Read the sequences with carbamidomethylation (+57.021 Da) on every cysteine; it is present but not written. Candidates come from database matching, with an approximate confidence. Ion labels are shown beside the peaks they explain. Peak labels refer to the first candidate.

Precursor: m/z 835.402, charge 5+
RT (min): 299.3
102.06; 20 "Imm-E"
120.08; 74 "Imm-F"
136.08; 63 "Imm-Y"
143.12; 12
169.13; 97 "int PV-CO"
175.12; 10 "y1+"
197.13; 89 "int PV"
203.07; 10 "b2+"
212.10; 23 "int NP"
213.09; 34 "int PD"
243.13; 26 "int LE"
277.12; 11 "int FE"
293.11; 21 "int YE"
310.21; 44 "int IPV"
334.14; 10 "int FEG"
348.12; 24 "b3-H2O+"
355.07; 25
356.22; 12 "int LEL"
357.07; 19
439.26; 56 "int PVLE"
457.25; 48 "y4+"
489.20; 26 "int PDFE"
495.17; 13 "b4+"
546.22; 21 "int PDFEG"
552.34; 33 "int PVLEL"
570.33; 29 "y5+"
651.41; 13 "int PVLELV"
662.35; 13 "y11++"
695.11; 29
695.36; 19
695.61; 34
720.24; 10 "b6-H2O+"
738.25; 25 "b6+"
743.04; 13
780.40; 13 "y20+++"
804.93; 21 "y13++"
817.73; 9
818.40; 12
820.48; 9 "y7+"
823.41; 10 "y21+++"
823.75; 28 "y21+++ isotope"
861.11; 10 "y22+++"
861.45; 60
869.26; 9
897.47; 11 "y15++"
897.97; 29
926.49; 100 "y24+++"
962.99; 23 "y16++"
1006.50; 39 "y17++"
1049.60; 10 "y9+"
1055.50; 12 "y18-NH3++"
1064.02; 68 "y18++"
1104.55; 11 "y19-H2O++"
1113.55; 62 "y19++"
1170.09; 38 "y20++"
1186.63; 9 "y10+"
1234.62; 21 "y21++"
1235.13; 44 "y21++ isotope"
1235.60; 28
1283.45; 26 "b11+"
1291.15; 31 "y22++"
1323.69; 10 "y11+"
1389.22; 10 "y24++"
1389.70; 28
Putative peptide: DSYEENPDFEGIPVLELVDSMANWVHHTQHILPQGR (almost certain, 99%)
Modified residues: none
Calculated mass: 4171.9698 Da
Species: Homo sapiens
Order not fixed by the main ion series: D1-S2, Y3-E4, E5-N6, P7-G11, P13-V14, A22-N23, W24-V25, T28-Q29, H30-I31, P33-G35

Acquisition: The biological material was derived from Homo sapiens. Digested with trypsin. How were the ions fragmented? By HCD.